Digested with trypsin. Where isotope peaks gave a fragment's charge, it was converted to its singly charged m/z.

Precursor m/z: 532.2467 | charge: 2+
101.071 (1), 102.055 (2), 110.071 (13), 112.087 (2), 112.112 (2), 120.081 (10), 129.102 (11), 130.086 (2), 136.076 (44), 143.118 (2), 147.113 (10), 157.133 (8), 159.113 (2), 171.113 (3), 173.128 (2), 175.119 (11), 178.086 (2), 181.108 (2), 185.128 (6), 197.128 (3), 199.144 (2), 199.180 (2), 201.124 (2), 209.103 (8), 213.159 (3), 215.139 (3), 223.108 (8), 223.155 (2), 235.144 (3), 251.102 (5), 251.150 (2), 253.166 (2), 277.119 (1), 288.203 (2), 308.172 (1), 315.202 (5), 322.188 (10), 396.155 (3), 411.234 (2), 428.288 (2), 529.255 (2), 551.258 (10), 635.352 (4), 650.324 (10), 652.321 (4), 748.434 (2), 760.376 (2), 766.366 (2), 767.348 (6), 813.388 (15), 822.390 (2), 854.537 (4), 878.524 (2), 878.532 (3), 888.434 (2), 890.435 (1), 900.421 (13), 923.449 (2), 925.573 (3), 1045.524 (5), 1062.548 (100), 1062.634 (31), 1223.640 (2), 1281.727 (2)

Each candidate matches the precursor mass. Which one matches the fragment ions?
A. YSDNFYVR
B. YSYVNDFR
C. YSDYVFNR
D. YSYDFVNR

Candidate B. Matches among the b and y ions: 4 for A, 7 for B, 4 for C and 5 for D.

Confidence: secure, 99%
Ions assigned: 112.087 immonium R-NH3 | 120.081 immonium F | 136.076 immonium Y | 175.119 y1 | 223.108 a2 | 251.102 b2 | 322.188 y2 | 396.155 b3-H2O | 551.258 y4 | 650.324 y5 | 813.388 y6 | 900.421 y7